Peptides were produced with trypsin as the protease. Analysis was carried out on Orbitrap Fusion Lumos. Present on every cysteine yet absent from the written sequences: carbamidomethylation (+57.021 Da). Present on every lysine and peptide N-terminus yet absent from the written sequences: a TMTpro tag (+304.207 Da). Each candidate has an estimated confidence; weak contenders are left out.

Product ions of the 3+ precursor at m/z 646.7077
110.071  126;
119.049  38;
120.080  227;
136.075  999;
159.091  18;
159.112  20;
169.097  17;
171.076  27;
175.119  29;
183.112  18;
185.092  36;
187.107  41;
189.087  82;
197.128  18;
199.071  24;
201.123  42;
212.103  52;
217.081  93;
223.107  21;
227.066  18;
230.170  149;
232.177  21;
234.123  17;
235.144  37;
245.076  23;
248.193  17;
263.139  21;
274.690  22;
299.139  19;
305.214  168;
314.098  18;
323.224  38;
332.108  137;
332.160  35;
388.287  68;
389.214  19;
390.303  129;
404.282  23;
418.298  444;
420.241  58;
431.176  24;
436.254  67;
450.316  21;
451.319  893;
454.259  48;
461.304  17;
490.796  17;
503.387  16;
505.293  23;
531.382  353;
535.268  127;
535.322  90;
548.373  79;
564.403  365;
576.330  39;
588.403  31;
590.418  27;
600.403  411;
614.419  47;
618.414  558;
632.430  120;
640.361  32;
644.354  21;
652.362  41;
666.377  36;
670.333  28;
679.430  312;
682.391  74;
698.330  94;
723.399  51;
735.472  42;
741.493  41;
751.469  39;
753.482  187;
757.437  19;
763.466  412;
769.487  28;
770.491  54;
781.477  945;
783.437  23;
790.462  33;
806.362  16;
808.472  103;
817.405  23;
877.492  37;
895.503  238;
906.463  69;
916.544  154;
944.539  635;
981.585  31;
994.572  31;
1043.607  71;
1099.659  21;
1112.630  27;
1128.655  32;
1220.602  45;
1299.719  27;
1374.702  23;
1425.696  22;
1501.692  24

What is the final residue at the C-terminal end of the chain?
K, lysine.

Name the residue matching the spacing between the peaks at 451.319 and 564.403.
Spacing 113.084 -> leucine or isoleucine (L/I), residue mass 113.084.

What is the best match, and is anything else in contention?
IISYYVSEDLK
Confidence in the match: 99%

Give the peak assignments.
{"136.075": "imm(Y)", "781.477": "b(4)", "451.319": "y(1)", "944.539": "b(5)", "618.414": "b(3)", "418.298": "b(1)", "763.466": "b(4)-H2O", "600.403": "b(3)-H2O", "564.403": "y(2)", "531.382": "b(2)", "679.430": "y(3)", "895.503": "y(5)", "753.482": "a(4)", "305.214": "whole tag", "916.544": "a(5)", "332.108": "int SED", "390.303": "a(1)", "808.472": "y(4)", "217.081": "int SE", "189.087": "int SE-CO", "1043.607": "b(6)", "201.123": "int IS", "187.107": "int VS", "235.144": "int YV-CO", "877.492": "y(5)-H2O", "790.462": "y(4)-H2O", "994.572": "y(6)", "590.418": "a(3)", "1112.630": "b(7)-H2O", "199.071": "int SE-H2O", "431.176": "int VSED", "1374.702": "b(9)", "245.076": "int ED", "263.139": "int YV", "159.112": "int VS-CO", "183.112": "int IS-H2O", "314.098": "int SED-H2O", "227.066": "int ED-H2O", "169.097": "int VS-H2O", "503.387": "a(2)"}

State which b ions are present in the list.
b1, b2, b3, b4, b5, b6 and b9.